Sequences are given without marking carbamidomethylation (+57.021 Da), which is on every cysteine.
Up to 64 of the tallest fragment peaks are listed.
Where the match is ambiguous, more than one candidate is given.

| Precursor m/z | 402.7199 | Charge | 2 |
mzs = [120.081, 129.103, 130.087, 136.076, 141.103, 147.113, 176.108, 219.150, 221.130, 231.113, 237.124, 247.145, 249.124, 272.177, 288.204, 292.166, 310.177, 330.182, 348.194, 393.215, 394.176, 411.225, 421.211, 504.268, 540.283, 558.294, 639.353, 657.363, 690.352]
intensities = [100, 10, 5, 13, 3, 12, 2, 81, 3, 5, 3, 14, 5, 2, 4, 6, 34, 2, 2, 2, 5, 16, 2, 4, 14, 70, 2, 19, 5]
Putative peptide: FVFTYK
Conf.: almost certain
PTMs: none; Precursor error: +4.3 ppm; Intensity explained: 93%; Source protein: Peroxisomal membrane protein 4 (PXMP4, Q9Y6I8); Residues: 81-86; Species: Homo sapiens; Neutral mass: 803.425 Da
Marked peaks: y1 +K (147.11); y2 +Y (310.18); y3 +T (411.23); y4 +F (558.29); y5 +V (657.36); b2 +FV (247.15); y1-H2O (129.10); y1-NH3 (130.09); y2-H2O (292.17); y3-H2O (393.22); y4-H2O (540.28); y5-H2O (639.35); a2 (219.15); internal-FT-CO (221.13); internal-FT-H2O (231.11); internal-FT (249.12); internal-VFT-H2O (330.18); internal-VFT (348.19); imm(F) (120.08); imm(Y) (136.08)

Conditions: In terms of species, the sample is from Homo sapiens. enzyme=trypsin. Peptide fragmentation: HCD.